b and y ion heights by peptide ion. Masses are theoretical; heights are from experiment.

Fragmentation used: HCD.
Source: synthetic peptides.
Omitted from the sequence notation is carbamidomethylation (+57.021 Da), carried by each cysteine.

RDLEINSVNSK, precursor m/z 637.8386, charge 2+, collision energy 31
147.113  0.42 [y1]
234.145  0.95 [y2]
272.135  0.17 [b2]
348.188  0.93 [y3]
371.198  0.07 [b6^2]
385.219  0.07 [b3]
414.714  0.24 [b7^2]
447.256  0.10 [y4]
464.248  0.03 [b8^2]
514.262  0.40 [b4]
521.270  0.03 [b9^2]
534.288  0.15 [y5]
564.786  0.12 [b10^2]
627.346  0.39 [b5]
648.331  0.18 [y6]
741.389  0.48 [b6]
761.415  0.12 [y7]
828.421  0.71 [b7]
890.458  0.04 [y8]
927.489  1.00 [b8]
1003.542  0.08 [y9]
1041.532  0.82 [b9]
1118.569  0.05 [y10]
1128.564  0.27 [b10]

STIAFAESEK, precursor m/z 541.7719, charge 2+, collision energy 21
147.113  0.02 [y1]
189.087  0.34 [b2]
276.155  0.01 [y2]
302.171  0.19 [b3]
355.671  0.01 [y6^2]
363.187  0.06 [y3]
373.208  0.27 [b4]
391.190  0.01 [y7^2]
447.732  0.41 [y8^2]
492.230  0.08 [y4]
498.256  0.03 [y9^2]
520.277  0.06 [b5]
563.267  0.29 [y5]
591.314  0.02 [b6]
710.336  0.72 [y6]
720.356  0.01 [b7]
781.373  1.00 [y7]
894.457  0.53 [y8]
936.431  0.01 [b9]
995.504  0.01 [y9]

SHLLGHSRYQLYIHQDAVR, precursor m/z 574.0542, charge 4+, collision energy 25
175.119  0.04 [y1]
225.098  0.55 [b2]
338.182  0.24 [b3]
345.224  0.04 [y3]
363.188  0.12 [y6^2]
419.730  0.02 [y7^2]
451.266  0.04 [b4]
460.251  0.06 [y4]
485.921  0.02 [b12^3]
521.279  0.02 [y12^3]
569.302  0.17 [b14^3]
588.310  0.21 [y5]
590.305  0.03 [b10^2]
595.976  0.06 [y14^3]
611.988  0.03 [b15^3]
614.983  0.33 [y15^3]
646.847  0.08 [b11^2]
650.331  0.05 [b16^3]
652.678  0.44 [y16^3]
690.373  1.00 [y17^3]
703.365  0.03 [y11^2]
707.033  0.02 [b18^3]
725.369  0.11 [y6]
728.378  0.13 [b12^2]
732.379  0.03 [b7]
784.920  0.11 [b13^2]
824.931  0.02 [y13^2]
838.453  0.02 [y7]
853.450  0.02 [b14^2]

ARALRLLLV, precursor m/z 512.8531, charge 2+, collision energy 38
118.086  0.21 [y1]
228.146  0.20 [b2]
231.170  0.47 [y2]
284.688  0.66 [b5^2]
299.183  0.06 [b3]
341.230  0.21 [b6^2]
397.772  0.36 [b7^2]
412.267  0.13 [b4]
454.314  0.28 [b8^2]
477.335  0.10 [y8^2]
568.368  0.04 [b5]
613.440  0.11 [y5]
726.524  0.21 [y6]
794.536  0.04 [b7]
797.561  1.00 [y7]

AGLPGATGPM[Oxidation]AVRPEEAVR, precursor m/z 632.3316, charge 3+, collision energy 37
129.066  0.08 [b2]
175.119  0.36 [y1]
242.150  0.10 [b3]
274.187  0.02 [y2]
339.203  0.01 [b4]
345.224  0.18 [y3]
350.685  0.02 [y6^2]
428.735  0.03 [y7^2]
467.261  0.01 [b6]
474.267  0.13 [y4]
478.270  0.04 [y8^2]
513.788  0.07 [y9^2]
568.309  0.03 [b7]
587.306  0.03 [y10^2]
635.832  0.15 [y11^2]
664.343  0.42 [y12^2]
700.362  0.19 [y6]
714.867  0.42 [y13^2]
750.385  0.30 [y14^2]
778.896  1.00 [y15^2]
827.422  0.37 [y16^2]
856.464  0.01 [y7]

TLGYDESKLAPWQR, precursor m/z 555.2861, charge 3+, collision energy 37
175.119  0.26 [y1]
215.139  0.39 [b2]
272.160  0.08 [b3]
293.658  0.12 [y4^2]
303.178  0.09 [y2]
329.177  0.01 [y5^2]
435.224  0.01 [b4]
449.767  0.05 [y7^2]
489.257  0.10 [y3]
493.283  0.06 [y8^2]
550.251  0.01 [b5]
557.804  0.03 [y9^2]
586.310  1.00 [y4]
615.317  0.07 [y10^2]
657.347  0.72 [y5]
696.849  0.03 [y11^2]
725.360  0.17 [y12^2]
770.431  0.59 [y6]
781.902  0.01 [y13^2]
894.420  0.01 [b8]
898.526  0.16 [y7]
985.558  0.22 [y8]
1007.504  0.01 [b9]
1114.600  0.06 [y9]
1229.627  0.07 [y10]

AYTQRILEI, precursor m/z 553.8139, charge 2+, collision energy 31
132.102  0.23 [y1]
235.108  0.17 [b2]
261.145  0.05 [y2]
310.661  0.04 [b5^2]
336.155  0.04 [b3]
367.203  0.03 [b6^2]
374.229  0.04 [y3]
488.267  0.03 [b8^2]
620.315  0.20 [b5]
643.414  0.13 [y5]
733.399  0.23 [b6]
771.472  0.20 [y6]
846.483  0.38 [b7]
872.520  1.00 [y7]
975.526  0.33 [b8]
1035.583  0.05 [y8]